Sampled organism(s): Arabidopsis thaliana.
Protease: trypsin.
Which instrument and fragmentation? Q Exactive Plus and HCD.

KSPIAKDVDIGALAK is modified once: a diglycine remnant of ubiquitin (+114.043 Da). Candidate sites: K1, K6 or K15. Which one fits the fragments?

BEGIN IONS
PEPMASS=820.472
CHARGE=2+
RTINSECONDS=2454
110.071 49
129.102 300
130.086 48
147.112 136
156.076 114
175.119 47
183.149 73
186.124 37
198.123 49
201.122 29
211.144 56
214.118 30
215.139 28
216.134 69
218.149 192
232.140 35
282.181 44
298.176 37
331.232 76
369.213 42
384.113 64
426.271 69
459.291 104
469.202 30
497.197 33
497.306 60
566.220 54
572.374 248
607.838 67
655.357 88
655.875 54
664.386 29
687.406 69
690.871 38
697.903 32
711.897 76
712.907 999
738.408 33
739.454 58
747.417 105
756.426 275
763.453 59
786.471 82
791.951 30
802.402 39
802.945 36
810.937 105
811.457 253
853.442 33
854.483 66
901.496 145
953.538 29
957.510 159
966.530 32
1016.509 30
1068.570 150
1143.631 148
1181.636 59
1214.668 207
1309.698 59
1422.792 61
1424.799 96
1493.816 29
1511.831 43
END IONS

Answer: K6 (KSPIAK[+114.0429]DVDIGALAK). Checked against y13 2+ at 712.907, y14 2+ at 756.426 and y11 at 1214.668: K6 fits, no fit for K1. Looking at y2 at 218.149, y6 at 572.374 and b9 at 1068.570, the match is with K6, not with K15.

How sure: 0.99
Matched peaks: y1 147.112 | y2 218.149 | y3 331.232 | y5 459.291 | y6 572.374 | y7 687.406 | y8 786.471 | y9 901.496 | y10 1143.631 | y11 1214.668 | y11 2+ 607.838 | y12 2+ 664.386 | y13 1424.799 | y13 2+ 712.907 | y14 1511.831 | y14 2+ 756.426 | b2 216.134 | b4 426.271 | b5 497.306 | b8 953.538 | b9 1068.570 | b10 1181.636 | b12 1309.698 | b12 2+ 655.357 | b13 1422.792 | b13 2+ 711.897 | b14 1493.816 | b14 2+ 747.417 | y1-H2O 129.102 | y1-NH3 130.086 | y2-NH3 201.122 | y12-NH3 2+ 655.875 | b2-H2O 198.123 | b14-H2O 2+ 738.408 | p-H2O 2+ 811.457 | int(PI-CO) 183.149 | int(PI) 211.144 | int(PIA) 282.181 | int(SPI) 298.176 | int(SPIA) 369.213